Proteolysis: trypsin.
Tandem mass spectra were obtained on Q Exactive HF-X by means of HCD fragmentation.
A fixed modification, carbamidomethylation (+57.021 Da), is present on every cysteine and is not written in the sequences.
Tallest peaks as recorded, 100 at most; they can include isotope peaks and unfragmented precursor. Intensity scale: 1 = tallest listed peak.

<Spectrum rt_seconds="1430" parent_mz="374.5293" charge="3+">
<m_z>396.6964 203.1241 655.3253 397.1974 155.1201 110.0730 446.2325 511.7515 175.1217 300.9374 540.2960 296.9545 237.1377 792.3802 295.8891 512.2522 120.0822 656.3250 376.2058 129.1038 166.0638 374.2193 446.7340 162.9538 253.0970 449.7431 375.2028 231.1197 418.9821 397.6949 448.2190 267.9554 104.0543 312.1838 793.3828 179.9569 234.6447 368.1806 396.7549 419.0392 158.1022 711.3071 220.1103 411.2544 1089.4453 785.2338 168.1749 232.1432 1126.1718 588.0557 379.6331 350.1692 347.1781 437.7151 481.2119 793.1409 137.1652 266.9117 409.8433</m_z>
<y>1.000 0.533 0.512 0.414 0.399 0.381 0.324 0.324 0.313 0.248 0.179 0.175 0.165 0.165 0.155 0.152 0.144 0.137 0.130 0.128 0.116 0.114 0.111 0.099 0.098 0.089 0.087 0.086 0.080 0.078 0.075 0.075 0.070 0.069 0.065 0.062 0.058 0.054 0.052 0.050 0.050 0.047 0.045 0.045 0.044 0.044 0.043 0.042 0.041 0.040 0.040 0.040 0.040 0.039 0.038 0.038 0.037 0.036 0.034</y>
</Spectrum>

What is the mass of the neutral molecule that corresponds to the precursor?
Subtract 1.00728 from the m/z and multiply the result by 3: 1120.566 Da.

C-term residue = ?
R, that is, arginine.

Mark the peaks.
175.12 = y1, 312.18 = y2, 411.25 = y3, 540.30 = y4, 655.33 = y5, 792.38 = y6, 396.70 = y6^2, 446.23 = y7^2, 511.75 = y8^2, 231.12 = b2, 437.72 = y7-NH3^2, 203.12 = a2, 237.14 = int VH, 253.10 = int HD, 368.18 = int MVH, 481.21 = int VHDE, 104.05 = immonium M, 110.07 = immonium H, 397.20 = y6^2 13C, 397.69 = y6^2 13C2, 446.73 = y7^2 13C, 512.25 = y8^2 13C, 656.33 = y5 13C, 793.38 = y6 13C

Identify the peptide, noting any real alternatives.
VMVHDEVHR (firm)

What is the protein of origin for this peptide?
Trigger factor (tig, A0A4R9CHU2, Carnobacterium divergens), residues 307 to 315 (other genes whose proteins hold it: 1).